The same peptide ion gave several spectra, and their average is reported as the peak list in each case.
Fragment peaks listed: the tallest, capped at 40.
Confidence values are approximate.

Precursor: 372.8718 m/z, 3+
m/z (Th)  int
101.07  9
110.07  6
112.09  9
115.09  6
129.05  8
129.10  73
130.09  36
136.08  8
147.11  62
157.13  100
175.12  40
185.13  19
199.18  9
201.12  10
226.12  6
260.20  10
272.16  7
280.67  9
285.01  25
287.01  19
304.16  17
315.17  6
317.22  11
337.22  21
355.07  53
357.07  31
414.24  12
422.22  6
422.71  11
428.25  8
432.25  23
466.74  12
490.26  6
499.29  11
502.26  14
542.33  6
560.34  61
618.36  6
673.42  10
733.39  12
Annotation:
* 101.07 = Imm-Q
* 112.09 = Imm-R-NH3
* 157.13 = a2
* 175.12 = y1
* 185.13 = b2
* 422.22 = y7-H2O++
* 422.71 = y7-NH3++
* 466.74 = y8++
* 490.26 = y4
* 502.26 = y9++
* 618.36 = y5
* 733.39 = y6
Putative IDs: {"LAAQDKDVTR": 0.99}
Matched intensity: 30%
Bond coverage: 6 of 9
Protein: Penicillin-insensitive murein endopeptidase (mepA, P0C0T5)
Protein positions: 166-175
Residues whose order the peaks leave open: A3-Q4, D7-T9

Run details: The specimen is from Escherichia coli. Which fragmentation method? HCD.